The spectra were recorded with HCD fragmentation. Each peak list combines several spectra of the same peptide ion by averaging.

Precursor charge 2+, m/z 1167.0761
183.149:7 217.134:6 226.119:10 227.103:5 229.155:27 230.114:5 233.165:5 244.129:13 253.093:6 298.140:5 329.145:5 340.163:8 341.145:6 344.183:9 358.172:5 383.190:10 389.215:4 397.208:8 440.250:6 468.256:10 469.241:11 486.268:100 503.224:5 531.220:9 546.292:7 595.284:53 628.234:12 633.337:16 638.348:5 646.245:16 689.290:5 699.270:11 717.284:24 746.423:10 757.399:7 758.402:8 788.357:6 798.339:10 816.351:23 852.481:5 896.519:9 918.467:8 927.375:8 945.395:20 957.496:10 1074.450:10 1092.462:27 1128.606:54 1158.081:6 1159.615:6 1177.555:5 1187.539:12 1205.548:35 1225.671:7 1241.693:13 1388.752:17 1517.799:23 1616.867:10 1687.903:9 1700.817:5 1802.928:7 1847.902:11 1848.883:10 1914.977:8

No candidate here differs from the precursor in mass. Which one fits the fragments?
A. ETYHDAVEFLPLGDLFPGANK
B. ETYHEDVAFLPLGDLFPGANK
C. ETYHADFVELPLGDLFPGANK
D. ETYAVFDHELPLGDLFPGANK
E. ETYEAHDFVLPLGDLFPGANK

A, that is, ETYHDAVEFLPLGDLFPGANK. Match counts for b and y ions: 21 for A, 15 for B, 15 for C, 11 for D and 11 for E.

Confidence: 0.99
Annotated peaks: PGA internal = 226.12, y2-NH3 = 244.13, HD internal = 253.09, PGAN internal = 340.16, PLGD internal = 383.19, y4 = 389.22, y5-NH3 = 469.24, y5 = 486.27, a4 = 503.22, b4 = 531.22, b5-H2O = 628.23, y6 = 633.34, b5 = 646.25, a6 = 689.29, b6-H2O = 699.27, b6 = 717.28, y7 = 746.42, a7 = 788.36, b7-H2O = 798.34, b7 = 816.35, y9 = 918.47, b8 = 945.40, b9-H2O = 1074.45, b9 = 1092.46, y11 = 1128.61, parent-H2O²⁺ = 1158.08, a10 = 1177.56, b10-H2O = 1187.54, b10 = 1205.55, y12 = 1241.69, y13 = 1388.75, y14 = 1517.80, y15 = 1616.87, y16 = 1687.90, b15 = 1700.82, y17 = 1802.93, b16 = 1847.90, b16 13C = 1848.88